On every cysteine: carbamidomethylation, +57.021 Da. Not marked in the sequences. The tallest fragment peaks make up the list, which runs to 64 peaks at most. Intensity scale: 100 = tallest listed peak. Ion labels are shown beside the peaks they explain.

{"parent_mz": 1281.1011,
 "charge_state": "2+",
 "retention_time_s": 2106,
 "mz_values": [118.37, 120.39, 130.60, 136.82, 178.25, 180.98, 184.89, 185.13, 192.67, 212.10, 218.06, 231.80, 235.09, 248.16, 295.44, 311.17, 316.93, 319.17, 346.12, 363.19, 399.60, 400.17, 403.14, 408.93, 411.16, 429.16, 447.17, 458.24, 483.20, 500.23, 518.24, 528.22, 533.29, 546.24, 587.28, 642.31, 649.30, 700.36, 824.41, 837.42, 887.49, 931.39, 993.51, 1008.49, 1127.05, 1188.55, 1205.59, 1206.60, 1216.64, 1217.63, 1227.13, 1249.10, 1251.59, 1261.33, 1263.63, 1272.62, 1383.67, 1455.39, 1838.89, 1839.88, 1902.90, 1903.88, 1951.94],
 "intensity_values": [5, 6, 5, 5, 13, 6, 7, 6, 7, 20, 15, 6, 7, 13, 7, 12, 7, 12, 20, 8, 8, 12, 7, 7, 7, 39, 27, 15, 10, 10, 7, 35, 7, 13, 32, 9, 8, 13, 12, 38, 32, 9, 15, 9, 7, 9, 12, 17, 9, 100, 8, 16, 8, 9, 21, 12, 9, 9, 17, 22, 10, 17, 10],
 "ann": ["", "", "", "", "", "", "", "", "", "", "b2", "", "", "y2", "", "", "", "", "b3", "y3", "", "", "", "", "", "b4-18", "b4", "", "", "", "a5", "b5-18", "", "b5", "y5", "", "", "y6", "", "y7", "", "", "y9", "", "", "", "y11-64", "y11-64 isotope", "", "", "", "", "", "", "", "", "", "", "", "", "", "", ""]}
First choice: GCQTVIGSNNFLM[Oxidation]EGVHISHDTK with an M+1 precursor 70% / GCQTVIGSDNFLM[Oxidation]EGVHISHDTK 20%
Measured neutral mass: 2560.188 Da (M+1 peak)

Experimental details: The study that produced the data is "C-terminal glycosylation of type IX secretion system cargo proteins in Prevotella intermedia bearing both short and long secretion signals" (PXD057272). The specimen is from Prevotella intermedia ATCC 25611 = DSM 20706. Sample details: strain: ATCC 25611; medium: brain-heart infusion and tryptic soy broth with hemin, vitamin K and cysteine; time: 24 h growth. The protein sample was treated with trypsin for digestion. Spectrometer: Orbitrap Fusion Lumos.